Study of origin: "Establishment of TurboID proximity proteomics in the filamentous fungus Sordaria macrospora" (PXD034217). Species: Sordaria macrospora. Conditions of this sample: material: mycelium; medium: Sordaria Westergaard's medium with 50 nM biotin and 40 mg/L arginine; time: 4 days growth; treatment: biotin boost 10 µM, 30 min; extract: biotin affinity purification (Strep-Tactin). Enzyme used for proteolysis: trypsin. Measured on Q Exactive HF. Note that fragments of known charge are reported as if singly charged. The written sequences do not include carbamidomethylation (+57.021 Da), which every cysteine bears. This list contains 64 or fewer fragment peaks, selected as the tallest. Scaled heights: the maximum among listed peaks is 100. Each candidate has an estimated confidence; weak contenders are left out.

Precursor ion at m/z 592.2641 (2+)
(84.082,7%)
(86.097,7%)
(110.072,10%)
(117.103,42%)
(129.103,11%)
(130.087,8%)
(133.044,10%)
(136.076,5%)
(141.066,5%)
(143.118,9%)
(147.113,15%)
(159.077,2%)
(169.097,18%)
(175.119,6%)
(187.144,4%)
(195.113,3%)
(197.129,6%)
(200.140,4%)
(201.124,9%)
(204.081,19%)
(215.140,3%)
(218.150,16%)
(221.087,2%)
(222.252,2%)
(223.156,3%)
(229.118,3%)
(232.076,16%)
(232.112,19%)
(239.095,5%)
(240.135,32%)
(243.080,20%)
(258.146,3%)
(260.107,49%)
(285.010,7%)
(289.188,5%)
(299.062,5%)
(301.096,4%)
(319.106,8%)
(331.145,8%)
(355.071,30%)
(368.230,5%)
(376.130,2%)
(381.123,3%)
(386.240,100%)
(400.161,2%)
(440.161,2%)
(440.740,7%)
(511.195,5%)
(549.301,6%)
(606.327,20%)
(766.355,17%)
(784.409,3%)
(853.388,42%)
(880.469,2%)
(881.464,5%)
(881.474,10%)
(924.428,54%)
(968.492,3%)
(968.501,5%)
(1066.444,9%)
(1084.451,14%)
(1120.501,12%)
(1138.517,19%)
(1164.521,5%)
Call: VCASCGYPAAK
Assignment confidence: secure, 99%
Mods: only the fixed ones
Elemental formula: C49H78N14O16S2
Monoisotopic mass: 1182.5162 Da
Precursor error: -2.1 ppm
Intensity explained: 69%
Bond coverage: 10 of 10
Source protein: Ribosomal protein L37 (SMACR_05410, A0A8S8ZMG4)
Species: Sordaria macrospora
Neutral mass: 1182.514 Da
Order not shown by the fragments: none
Identified fragments:
84.08	immonium K-NH3
129.10	y1-H2O+
130.09	y1-NH3+
133.04	immonium C(cam)
136.08	immonium Y
141.07	internal-AS-H2O
147.11	y1+
159.08	internal-AS
169.10	internal-PA
200.14	y2-H2O+
201.12	y2-NH3+
204.08	internal-CA-CO
218.15	y2+
232.08	internal-CA
232.11	a2+
240.14	internal-PAA
260.11	b2+
289.19	y3+
301.10	internal-CAS-H2O
319.11	internal-CAS
331.15	b3+
368.23	y4-H2O+
376.13	internal-ASCG
381.12	internal-CGY
386.24	y4+
400.16	b4-H2O+
549.30	y5+
606.33	y6+
766.36	y7+
853.39	y8+
924.43	y9+
1066.44	y10-H2O+
1084.45	y10+